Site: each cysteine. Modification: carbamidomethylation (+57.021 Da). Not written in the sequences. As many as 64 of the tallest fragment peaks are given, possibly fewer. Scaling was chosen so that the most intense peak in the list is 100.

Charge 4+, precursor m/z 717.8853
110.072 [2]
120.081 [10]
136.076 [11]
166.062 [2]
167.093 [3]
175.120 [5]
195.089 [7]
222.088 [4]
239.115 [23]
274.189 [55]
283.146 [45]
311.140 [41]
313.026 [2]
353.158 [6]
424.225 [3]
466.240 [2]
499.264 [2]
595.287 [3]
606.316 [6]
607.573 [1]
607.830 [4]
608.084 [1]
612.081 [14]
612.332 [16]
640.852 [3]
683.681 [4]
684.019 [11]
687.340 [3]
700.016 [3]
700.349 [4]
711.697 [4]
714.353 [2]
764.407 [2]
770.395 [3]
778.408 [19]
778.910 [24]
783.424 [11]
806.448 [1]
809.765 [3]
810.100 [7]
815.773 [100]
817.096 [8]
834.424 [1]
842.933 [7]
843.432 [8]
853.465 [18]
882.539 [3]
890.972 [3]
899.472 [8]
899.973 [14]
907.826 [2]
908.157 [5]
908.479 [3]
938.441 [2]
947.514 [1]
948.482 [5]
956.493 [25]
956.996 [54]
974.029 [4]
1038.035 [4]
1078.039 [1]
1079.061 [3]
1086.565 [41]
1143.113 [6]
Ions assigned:
120.081: imm F
136.076: imm Y
175.120: y1
274.189: y2
283.146: a2
311.140: b2
424.225: b3
499.264: internal PGTSR
606.316: y9++
612.081: y21++++
612.332: y21++++ M+1
714.353: y11++
764.407: y19+++
783.424: y20+++
815.773: y21+++
853.465: y22+++
907.826: y23+++
908.157: y23+++ M+1
974.029: y16++
Putative IDs:
1. FYLPGTSRPPIIVSEFRNEIYDVR - strong, 90%
Elemental formula: C133H202N34O37; Calculated monoisotopic mass: 2867.4970 Da; Precursor error: +5.3 ppm; Matched intensity: 50%; Bonds covered: 10 of 23; Protein's organism: Homo sapiens; Residues whose order the peaks leave open: T6-R8, P9-V13, S14-E15, F16-D22

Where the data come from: The sample was taken from Homo sapiens. The proteins underwent trypsin digestion. Acquired with HCD fragmentation.